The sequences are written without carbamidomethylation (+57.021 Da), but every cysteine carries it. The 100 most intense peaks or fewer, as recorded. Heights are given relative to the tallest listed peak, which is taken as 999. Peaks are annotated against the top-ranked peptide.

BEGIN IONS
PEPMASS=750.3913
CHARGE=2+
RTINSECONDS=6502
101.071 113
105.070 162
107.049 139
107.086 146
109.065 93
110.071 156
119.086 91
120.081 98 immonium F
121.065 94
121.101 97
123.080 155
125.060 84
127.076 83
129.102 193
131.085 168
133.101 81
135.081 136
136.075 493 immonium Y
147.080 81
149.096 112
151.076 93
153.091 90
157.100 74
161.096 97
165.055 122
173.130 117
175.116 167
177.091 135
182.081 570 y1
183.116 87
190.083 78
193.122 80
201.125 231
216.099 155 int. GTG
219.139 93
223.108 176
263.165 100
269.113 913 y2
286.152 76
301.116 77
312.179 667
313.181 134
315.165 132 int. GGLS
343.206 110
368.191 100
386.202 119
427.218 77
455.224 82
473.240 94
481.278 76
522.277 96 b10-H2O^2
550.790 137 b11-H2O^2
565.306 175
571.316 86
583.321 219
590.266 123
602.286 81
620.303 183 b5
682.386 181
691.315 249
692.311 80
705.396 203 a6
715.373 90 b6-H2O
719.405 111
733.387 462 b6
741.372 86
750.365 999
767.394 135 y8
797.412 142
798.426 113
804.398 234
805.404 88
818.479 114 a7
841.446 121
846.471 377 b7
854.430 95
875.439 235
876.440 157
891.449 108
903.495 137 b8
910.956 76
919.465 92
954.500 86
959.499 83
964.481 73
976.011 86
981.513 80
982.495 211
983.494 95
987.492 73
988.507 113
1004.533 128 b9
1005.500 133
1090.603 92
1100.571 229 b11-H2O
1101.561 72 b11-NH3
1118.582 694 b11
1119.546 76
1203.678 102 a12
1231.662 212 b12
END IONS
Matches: {"KFNTEIIGTGGLSY": 0.99}
Molecular formula: C68H106N16O22 | Precursor error: +0.9 ppm | Cleavages seen: 8 of 13 | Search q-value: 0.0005 | Source protein: Small ribosomal subunit protein bS1m (MRP51, Q02950) | Organism: Saccharomyces cerevisiae | Precursor neutral mass: 1498.768 Da | Peptide ends: one end was not made by the enzyme | Stretches of unproven order: K1-E5

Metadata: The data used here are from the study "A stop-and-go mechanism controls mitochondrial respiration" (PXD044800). Sample: Saccharomyces cerevisiae. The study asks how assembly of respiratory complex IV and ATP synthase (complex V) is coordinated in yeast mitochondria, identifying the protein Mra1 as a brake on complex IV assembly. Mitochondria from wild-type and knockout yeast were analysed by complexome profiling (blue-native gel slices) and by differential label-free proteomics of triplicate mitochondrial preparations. Conditions of this sample: material: mitochondria. The enzyme used for digestion was trypsin. Acquired on Orbitrap Exploris 480.